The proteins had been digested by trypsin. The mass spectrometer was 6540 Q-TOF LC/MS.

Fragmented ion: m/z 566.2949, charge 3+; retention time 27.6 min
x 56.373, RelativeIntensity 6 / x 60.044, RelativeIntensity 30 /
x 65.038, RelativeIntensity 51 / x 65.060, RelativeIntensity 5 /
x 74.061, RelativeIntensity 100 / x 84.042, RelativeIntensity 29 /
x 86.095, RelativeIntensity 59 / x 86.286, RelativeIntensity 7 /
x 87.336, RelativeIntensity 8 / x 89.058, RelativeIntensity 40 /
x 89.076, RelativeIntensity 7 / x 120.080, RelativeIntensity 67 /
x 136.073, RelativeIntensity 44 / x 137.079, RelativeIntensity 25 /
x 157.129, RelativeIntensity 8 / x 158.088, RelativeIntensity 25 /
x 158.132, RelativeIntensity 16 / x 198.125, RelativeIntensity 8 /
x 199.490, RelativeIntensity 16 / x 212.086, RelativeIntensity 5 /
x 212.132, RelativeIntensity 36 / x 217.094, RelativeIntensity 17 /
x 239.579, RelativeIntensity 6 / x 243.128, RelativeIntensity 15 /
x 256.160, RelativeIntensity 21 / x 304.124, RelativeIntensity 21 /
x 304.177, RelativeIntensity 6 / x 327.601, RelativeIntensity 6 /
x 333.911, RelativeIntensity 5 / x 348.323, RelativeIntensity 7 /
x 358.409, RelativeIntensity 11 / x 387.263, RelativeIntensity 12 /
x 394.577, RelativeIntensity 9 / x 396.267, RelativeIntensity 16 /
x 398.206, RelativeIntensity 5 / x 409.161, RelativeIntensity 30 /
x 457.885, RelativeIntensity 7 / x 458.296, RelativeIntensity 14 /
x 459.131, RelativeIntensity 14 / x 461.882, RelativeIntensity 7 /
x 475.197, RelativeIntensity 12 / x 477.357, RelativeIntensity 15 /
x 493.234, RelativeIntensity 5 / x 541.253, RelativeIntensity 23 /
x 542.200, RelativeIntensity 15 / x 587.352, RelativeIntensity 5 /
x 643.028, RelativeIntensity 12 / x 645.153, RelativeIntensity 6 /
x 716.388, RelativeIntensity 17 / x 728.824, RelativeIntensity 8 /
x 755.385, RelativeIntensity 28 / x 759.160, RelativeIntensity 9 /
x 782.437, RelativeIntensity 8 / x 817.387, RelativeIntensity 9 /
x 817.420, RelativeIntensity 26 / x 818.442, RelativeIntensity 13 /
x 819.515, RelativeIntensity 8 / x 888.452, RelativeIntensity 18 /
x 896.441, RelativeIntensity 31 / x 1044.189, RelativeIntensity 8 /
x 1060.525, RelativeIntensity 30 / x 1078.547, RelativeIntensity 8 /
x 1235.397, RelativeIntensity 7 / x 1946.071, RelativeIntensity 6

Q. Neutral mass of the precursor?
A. 1695.863 Da, from (m/z − 1.00728) × 3.

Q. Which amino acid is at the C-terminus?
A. Arginine, R.

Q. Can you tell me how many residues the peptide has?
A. Peptide length = 15 residues.

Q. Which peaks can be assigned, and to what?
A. 387.263 = y3 +LVR | 458.296 = y4 +A | 587.352 = y5 +E | 716.388 = y6 +E | 817.420 = y7 +T | 1078.547 = y9 +FN | 256.160 = b3 +ALA | 158.088 = y1-NH3 | 1060.525 = y9-H2O | 157.129 = a2 | 60.044 = imm(S) | 74.061 = imm(T) | 84.042 = imm(E-H2O) | 86.095 = imm(L/I) | 120.080 = imm(F) | 136.073 = imm(Y)

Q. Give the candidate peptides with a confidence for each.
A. {"ALASYLFNTEEALVR": "90%"}

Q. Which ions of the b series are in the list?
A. b3.